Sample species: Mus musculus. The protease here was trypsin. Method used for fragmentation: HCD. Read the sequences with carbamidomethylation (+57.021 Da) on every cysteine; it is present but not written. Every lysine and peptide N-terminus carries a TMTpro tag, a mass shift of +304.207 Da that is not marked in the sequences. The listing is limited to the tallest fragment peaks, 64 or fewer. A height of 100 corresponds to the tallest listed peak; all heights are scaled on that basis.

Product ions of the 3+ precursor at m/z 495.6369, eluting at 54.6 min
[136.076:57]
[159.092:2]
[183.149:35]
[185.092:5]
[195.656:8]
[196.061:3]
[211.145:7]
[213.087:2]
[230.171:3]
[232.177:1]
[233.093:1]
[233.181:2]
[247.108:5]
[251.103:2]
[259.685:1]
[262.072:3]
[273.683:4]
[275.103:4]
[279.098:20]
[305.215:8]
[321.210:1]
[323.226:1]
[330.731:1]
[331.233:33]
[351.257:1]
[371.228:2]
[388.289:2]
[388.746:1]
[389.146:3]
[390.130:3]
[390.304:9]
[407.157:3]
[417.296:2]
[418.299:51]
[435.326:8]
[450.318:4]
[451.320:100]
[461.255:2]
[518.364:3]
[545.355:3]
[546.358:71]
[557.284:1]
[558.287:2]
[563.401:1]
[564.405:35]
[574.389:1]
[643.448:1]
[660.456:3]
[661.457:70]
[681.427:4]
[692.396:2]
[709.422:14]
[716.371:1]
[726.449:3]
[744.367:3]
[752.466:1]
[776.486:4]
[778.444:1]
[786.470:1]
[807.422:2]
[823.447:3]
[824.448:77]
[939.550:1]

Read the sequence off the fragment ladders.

The precursor m/z of 495.6369 at charge 3+ translates to a neutral mass of 1483.889 Da.

y ladder as read from the C-terminus, with water plus a proton (19.018) as the base:
y1 451.320: +432.302 = K(+304.21)
y2 564.405: +113.085 = L/I
y3 661.457: +97.052 = P
y4 776.486: +115.029 = D
y5 939.550: +163.064 = Y
Remainder from the last y ion to MH+: 545.35 = a gap, perhaps L/I + Q, after taking off the terminal +304.21

We read the b series from the N-terminus, starting from a proton (1.007):
b1 418.299: +417.292 = L/I with the terminal +304.21
b2 546.358: +128.059 = Q
b3 709.422: +163.064 = Y
b4 824.448: +115.026 = D
What is left from the last b ion to MH+ less water: 642.44 = a stretch of undetermined residues

Sequence matched: IQYDPIK (theoretical mass 1483.890 Da). The masses do not tell L from I, so that choice is not read from the ladders.

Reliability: secure
Assignments:
136.08  Y immonium
183.15  internal-PI-CO
185.09  internal-DP-CO
211.15  internal-PI
213.09  internal-DP
251.10  internal-YD-CO
279.10  internal-YD
305.22  tag ion
331.23  y(3)^2
388.75  y(4)^2
390.30  a(1)
407.16  internal-QYD
418.30  b(1)
451.32  y(1)
518.36  a(2)
546.36  b(2)
564.41  y(2)
643.45  y(3)-H2O
661.46  y(3)
681.43  a(3)
692.40  b(3)-NH3
709.42  b(3)
776.49  y(4)
807.42  b(4)-NH3
824.45  b(4)
939.55  y(5)